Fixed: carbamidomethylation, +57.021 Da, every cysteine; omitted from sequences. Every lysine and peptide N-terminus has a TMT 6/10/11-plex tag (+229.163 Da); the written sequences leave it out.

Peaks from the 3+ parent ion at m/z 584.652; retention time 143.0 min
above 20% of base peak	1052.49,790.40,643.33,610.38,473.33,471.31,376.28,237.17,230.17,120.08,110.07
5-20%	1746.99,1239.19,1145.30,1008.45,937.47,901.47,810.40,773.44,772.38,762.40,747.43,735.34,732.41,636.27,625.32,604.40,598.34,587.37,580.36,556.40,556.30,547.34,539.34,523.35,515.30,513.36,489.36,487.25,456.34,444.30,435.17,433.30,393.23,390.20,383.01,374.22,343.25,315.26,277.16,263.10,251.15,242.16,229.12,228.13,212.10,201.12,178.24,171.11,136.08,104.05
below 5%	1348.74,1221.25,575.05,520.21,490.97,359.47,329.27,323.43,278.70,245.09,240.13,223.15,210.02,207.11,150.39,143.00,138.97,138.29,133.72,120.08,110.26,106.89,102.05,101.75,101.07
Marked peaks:
473.33,y2
1052.49,b6
376.28,y1
120.08,imm. F
230.17,tag ion
790.40,b4
643.33,b3
237.17,y2(2+)
587.37,y3
556.30,b2
136.08,imm. Y
625.32,b3-18
263.10,FD internal
393.23,b1
201.12,DL-28 internal
937.47,b5
772.38,b4-18
762.40,a4
228.13,LN internal
212.10,NP internal
229.12,DL internal
Proposed peptide: YYSFFDLNPK
ID confidence: very strong, 99%
Calculated monoisotopic mass: 1750.9336 Da | Share of listed intensity explained: 53% | Cleavages seen: 9 of 9 | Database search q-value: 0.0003 | Residues the ladder does not order: none

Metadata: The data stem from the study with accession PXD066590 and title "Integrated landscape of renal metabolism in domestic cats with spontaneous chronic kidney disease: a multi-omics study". Sample species: Felis catus. For digestion, trypsin was used. Data acquired on Orbitrap Fusion Lumos.